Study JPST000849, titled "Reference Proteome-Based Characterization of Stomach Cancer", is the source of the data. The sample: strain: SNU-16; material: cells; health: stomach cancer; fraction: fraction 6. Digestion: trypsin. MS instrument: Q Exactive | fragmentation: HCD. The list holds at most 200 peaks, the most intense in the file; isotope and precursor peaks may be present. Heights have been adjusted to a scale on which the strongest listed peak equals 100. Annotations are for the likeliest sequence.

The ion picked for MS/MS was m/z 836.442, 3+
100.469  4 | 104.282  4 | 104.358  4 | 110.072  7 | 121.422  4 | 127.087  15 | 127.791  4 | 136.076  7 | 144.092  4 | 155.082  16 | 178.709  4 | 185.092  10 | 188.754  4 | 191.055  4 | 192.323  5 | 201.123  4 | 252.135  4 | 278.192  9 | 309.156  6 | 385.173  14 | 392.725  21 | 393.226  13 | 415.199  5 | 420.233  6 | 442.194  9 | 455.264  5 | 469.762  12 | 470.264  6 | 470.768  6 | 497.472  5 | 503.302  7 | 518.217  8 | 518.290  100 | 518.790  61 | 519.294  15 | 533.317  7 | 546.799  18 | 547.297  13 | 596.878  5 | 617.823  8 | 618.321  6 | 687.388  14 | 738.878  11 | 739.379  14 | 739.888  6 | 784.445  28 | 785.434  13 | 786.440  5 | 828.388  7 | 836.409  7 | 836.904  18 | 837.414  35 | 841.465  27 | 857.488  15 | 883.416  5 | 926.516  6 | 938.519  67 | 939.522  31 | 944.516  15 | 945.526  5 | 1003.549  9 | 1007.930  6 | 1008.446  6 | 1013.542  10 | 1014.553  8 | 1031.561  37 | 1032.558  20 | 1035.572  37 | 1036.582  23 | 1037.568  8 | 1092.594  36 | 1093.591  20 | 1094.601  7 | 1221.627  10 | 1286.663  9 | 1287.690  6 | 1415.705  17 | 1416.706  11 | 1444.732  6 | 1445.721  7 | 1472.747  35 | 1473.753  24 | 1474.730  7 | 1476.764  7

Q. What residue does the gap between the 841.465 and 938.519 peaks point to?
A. The two peaks differ by 97.054; this matches proline (P), residue mass 97.053.

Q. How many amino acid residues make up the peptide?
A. Peptide length = 26 residues.

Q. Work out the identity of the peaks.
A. 278.192 -> y2+ +PR(+6); 503.302 -> y5+ +GPA; 687.388 -> y7+ +PS; 784.445 -> y8+ +P; 392.725 -> y8++; 841.465 -> y9+ +G; 938.519 -> y10+ +P; 469.762 -> y10++; 1035.572 -> y11+ +P; 518.290 -> y11++; 1092.594 -> y12+ +G; 546.799 -> y12++; 1221.627 -> y13+ +E; 1476.764 -> y16+ +PSA; 738.878 -> y16++; 420.233 -> b4+; 533.317 -> b5+ +L; 857.488 -> b8+ +PNL; 944.516 -> b9+ +S; 1031.561 -> b10+ +S; 1286.663 -> b13+ +PSA; 1415.705 -> b14+ +E; 1472.747 -> b15+ +G; 926.516 -> b9-H2O+; 1013.542 -> b10-H2O+; 127.087 -> internal GP-CO; 155.082 -> internal GP; 185.092 -> internal SP; 201.123 -> internal LS; 252.135 -> internal GPP; 309.156 -> internal GPPG; 385.173 -> internal PSAE; 442.194 -> internal PSAEG; 393.226 -> y8++ iso1; 470.264 -> y10++ iso1; 470.768 -> y10++ iso2; 518.790 -> y11++ iso1; 519.294 -> y11++ iso2; 547.297 -> y12++ iso1; 739.379 -> y16++ iso1; 739.888 -> y16++ iso2; 939.522 -> y10+ iso1; 945.526 -> b9+ iso1; 1014.553 -> b10-H2O+ iso1; 1032.558 -> b10+ iso1; 1036.582 -> y11+ iso1; 1093.591 -> y12+ iso1; 1094.601 -> y12+ iso2; 1416.706 -> b14+ iso1; 1473.753 -> b15+ iso1

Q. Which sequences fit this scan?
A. AADR(+6)LPNLSSPSAEGPPGPPSGPAPR(+6)
Assignment confidence: 0.99